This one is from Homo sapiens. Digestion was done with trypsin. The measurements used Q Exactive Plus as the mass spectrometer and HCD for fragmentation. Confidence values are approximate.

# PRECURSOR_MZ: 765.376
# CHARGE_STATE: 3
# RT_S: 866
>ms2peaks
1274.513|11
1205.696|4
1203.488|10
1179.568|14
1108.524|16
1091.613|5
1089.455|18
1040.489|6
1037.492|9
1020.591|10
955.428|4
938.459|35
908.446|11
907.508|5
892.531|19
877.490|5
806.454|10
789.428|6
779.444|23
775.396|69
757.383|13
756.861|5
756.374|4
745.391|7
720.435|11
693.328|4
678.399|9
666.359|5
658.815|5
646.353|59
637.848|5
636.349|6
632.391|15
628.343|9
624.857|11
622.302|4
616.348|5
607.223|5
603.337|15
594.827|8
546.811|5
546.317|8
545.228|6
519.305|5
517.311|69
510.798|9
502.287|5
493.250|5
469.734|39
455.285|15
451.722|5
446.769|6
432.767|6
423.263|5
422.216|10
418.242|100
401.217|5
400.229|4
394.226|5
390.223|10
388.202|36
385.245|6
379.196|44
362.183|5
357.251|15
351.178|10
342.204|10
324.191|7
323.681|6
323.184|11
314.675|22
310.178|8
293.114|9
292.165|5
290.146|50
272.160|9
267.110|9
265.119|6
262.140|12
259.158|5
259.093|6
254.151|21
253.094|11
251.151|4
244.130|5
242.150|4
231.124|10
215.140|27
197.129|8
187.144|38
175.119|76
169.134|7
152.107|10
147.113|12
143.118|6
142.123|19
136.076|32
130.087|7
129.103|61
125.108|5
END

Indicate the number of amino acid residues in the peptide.
The peptide is 19 residues long.

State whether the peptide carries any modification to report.
Yes (trioxidation on C12).

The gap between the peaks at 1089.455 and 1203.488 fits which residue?
The distance between the peaks is 114.033, which fits the residue mass of asparagine (N), 114.043.

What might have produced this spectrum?
LTGIKHELQANC[Trioxidation]YEEVKDR 90%

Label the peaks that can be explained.
* 136.08 = imm. Y
* 175.12 = y1
* 187.14 = a2
* 197.13 = b2-H2O
* 215.14 = b2
* 242.15 = internal LQ
* 244.13 = internal KD
* 254.15 = b3-H2O
* 259.09 = internal EE
* 259.16 = y4^2
* 265.12 = internal YE-CO
* 267.11 = internal HE
* 272.16 = b3
* 290.15 = y2
* 293.11 = internal YE
* 314.68 = y5-H2O^2
* 323.68 = y5^2
* 357.25 = a4
* 379.20 = y6-H2O^2
* 385.25 = b4
* 388.20 = y6^2
* 390.22 = b7^2
* 400.23 = y3-H2O
* 401.22 = y3-NH3
* 418.24 = y3
* 446.77 = b8^2
* 469.73 = y7^2
* 502.29 = b9-NH3^2
* 510.80 = b9^2
* 517.31 = y4
* 545.23 = y8^2
* 546.32 = b10^2
* 594.83 = b11-NH3^2
* 603.34 = b11^2
* 628.34 = y5-H2O
* 632.39 = b6-H2O
* 646.35 = y5
* 757.38 = y6-H2O
* 775.40 = y6
* 779.44 = b7
* 892.53 = b8
* 938.46 = y7
* 1020.59 = b9
* 1040.49 = y17^2
* 1089.46 = y8
* 1091.61 = b10
* 1203.49 = y9